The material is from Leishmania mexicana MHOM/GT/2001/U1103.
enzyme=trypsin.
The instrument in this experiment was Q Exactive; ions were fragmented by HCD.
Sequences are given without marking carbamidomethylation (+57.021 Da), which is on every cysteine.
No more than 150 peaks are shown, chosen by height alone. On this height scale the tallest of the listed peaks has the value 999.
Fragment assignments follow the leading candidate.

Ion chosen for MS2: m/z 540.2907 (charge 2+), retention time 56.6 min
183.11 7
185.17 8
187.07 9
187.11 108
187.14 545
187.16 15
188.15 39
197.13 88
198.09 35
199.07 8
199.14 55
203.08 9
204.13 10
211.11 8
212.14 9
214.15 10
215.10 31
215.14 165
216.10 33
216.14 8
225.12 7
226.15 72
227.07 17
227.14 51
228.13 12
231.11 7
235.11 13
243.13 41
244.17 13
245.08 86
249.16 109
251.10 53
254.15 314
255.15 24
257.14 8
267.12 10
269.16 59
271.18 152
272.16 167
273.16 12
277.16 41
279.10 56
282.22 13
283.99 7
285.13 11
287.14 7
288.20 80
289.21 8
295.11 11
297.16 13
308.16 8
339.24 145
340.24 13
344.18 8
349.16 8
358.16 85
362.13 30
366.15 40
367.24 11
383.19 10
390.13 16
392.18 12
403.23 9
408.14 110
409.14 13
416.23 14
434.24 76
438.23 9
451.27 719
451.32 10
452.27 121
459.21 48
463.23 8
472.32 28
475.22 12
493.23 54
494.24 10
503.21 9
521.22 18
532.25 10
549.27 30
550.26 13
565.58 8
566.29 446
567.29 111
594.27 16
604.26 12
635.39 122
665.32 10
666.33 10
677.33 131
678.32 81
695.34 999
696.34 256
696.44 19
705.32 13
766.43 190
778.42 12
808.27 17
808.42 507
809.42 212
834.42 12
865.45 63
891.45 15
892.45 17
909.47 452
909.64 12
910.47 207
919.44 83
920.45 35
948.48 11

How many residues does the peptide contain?
Number of residues: 9.

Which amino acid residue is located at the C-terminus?
Arginine [R].

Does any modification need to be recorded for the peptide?
No, none.

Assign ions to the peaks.
y2	288.20
y3	451.27
y4	566.29
y5	695.34
y6	808.42
y7	909.47
b3	272.16
y2-NH3	271.18
y3-NH3	434.24
y4-NH3	549.27
y5-H2O	677.33
y7-H2O	891.45
y7-NH3	892.45
b3-H2O	254.15
b4-H2O	367.24
a3	244.17
internal-LT-CO	187.14
internal-LT-H2O	197.13
internal-LT	215.14
internal-LE-H2O	225.12
internal-ED-H2O	227.07
internal-LE	243.13
internal-ED	245.08
internal-YI-CO	249.16
internal-DY-CO	251.10
internal-YI	277.16
internal-DY	279.10
internal-TLE	344.18
internal-LED	358.16
internal-EDY-H2O	390.13
internal-DYI	392.18
internal-EDY	408.14
internal-TLED	459.21
internal-LEDY	521.22
internal-LT-CO 13C	188.15
internal-LT 13C	216.14
b3-H2O 13C	255.15
b3 13C	273.16
internal-EDY 13C	409.14
y3 13C	452.27
y4 13C	567.29
y5 13C	696.34
y6 13C	809.42
y7 13C	910.47

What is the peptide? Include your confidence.
GLTLEDYIR, secure